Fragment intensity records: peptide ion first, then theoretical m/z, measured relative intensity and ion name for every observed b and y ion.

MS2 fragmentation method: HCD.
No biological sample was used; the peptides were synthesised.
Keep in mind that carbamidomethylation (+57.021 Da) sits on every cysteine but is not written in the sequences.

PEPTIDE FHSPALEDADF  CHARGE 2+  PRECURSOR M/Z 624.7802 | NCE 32
166.086 100 y1
281.113 52 y2
285.135 35 b2
352.150 2 y3
372.167 36 b3
391.695 3 b7^2
449.209 6 b8^2
484.727 3 b9^2
540.257 31 b5
653.341 35 b6
782.383 19 b7
897.410 28 b8
968.447 16 b9
1083.474 21 b10

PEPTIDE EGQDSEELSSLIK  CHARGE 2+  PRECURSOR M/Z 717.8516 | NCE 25
147.113 72 y1
187.071 6 b2
260.197 49 y2
315.130 20 b3
373.281 11 y3
430.157 16 b4
460.313 45 y4
517.189 9 b5
547.345 100 y5
624.820 26 y11^2
646.231 15 b6
653.330 9 y12^2
660.429 69 y6
789.472 78 y7
888.358 7 b8
918.514 77 y8
975.390 3 b9
1005.546 77 y9
1120.573 96 y10

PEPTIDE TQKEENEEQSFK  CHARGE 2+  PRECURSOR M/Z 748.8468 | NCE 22
230.114 50 b2
634.294 100 y10^2
1139.485 50 y9
1267.580 50 y10

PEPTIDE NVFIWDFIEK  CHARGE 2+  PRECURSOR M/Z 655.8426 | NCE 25
147.113 2 y1
214.119 42 b2
276.155 4 y2
361.187 41 b3
389.239 2 y3
474.271 9 b4
475.753 1 y7^2
536.308 5 y4
549.287 6 y8^2
598.821 2 y9^2
651.335 10 y5
660.350 2 b5
837.414 57 y6
950.498 45 y7
1035.530 1 b8
1097.567 100 y8

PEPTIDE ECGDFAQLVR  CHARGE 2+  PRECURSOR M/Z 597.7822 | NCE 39
175.119 72 y1
274.187 29 y2
290.081 6 b2
387.271 36 y3
515.330 46 y4
586.367 84 y5
733.436 100 y6
848.462 21 y7
905.484 94 y8
1065.515 3 y9

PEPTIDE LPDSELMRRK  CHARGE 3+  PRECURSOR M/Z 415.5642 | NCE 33
147.113 3 y1
211.144 2 b2
303.214 2 y2
352.223 7 y5^2
416.745 1 y6^2
460.261 65 y7^2
517.774 79 y8^2
566.301 100 y9^2

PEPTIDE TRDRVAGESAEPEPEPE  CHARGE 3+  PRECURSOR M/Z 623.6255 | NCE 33
148.060 7 y1
245.113 100 y2
373.183 4 b3
443.230 2 b8^2
471.209 3 y4
522.265 2 b10^2
586.786 25 b11^2
635.313 5 b12^2
699.834 48 b13^2
748.360 6 b14^2
748.847 4 y14^2
812.882 67 b15^2
1172.565 1 b11

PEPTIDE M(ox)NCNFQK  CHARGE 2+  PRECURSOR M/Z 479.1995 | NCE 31
147.113 100 y1
262.086 64 b2
275.171 29 y2
422.240 25 y3
536.159 7 b4
536.283 43 y4
683.228 23 b5
696.313 65 y5
810.356 47 y6

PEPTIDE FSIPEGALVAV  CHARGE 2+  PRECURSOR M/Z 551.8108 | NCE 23
118.086 37 y1
189.123 100 y2
235.108 7 b2
288.192 11 y3
401.276 6 y4
702.346 17 b7
755.430 45 y8
815.430 63 b8
914.498 38 b9
985.535 17 b10

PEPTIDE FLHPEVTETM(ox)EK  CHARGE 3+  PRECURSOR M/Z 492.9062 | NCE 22
147.113 5 y1
261.160 5 b2
262.623 6 y4^2
276.155 5 y2
312.661 24 b5^2
327.144 5 y5^2
362.195 25 b6^2
377.668 67 y6^2
398.219 34 b3
412.719 48 b7^2
423.191 14 y3
427.202 6 y7^2
477.240 9 b8^2
524.238 93 y4
527.764 4 b9^2
540.250 29 y9^2
608.779 19 y10^2
624.314 66 b5
653.281 100 y5
665.321 16 y11^2
723.382 92 b6
754.329 73 y6
824.430 16 b7
853.397 7 y7
953.473 5 b8
1079.493 5 y9

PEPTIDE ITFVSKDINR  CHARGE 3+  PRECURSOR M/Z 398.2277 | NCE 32
175.119 10 y1
215.139 8 b2
289.162 6 y2
323.188 8 y5^2
366.704 25 y6^2
402.246 31 y3
416.238 19 y7^2
489.772 14 y8^2
517.273 43 y4
540.296 10 y9^2
645.368 21 y5
732.400 100 y6
831.468 39 y7
978.537 1 y8

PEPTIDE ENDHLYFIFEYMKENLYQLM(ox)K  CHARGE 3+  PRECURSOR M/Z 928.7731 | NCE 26
147.113 33 y1
294.148 100 y2
407.232 67 y3
496.179 78 b4
591.813 67 y9^2
609.263 100 b5
654.798 56 b10^2
657.333 33 y10^2
698.354 56 y5
772.326 44 b6
876.920 56 y13^2
919.394 33 b7
925.481 67 y7
930.419 33 b14^2
1032.479 78 b8
1043.983 44 b16^2
1054.524 78 y8
1088.528 100 y16^2
1145.070 56 y17^2
1179.547 33 b9
1182.619 44 y9
1189.544 33 b18^2
1213.600 33 y18^2
1308.589 78 b10
1471.653 44 b11
1602.693 44 b12

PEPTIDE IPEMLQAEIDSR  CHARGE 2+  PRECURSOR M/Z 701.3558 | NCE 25
211.144 6 b2
262.151 28 y2
340.187 6 b3
377.178 3 y3
471.227 11 b4
490.262 4 y4
584.311 6 b5
596.287 2 y10^2
619.305 6 y5
644.814 100 y11^2
690.342 15 y6
712.370 6 b6
783.407 3 b7
818.400 17 y7
912.450 3 b8
931.484 12 y8
1025.534 2 b9
1062.525 10 y9
1140.561 11 b10
1191.567 11 y10
1288.620 4 y11

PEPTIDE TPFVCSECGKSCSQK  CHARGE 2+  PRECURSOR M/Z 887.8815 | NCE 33
199.108 44 b2
346.176 93 b3
445.245 34 b4
522.234 15 y4
609.266 26 y5
665.763 18 y11^2
788.831 17 y13^2
794.383 16 y7
821.350 16 b7
837.358 32 y14^2
954.413 27 y8
1170.488 56 y10
1330.518 100 y11
1429.587 25 y12
1576.655 26 y13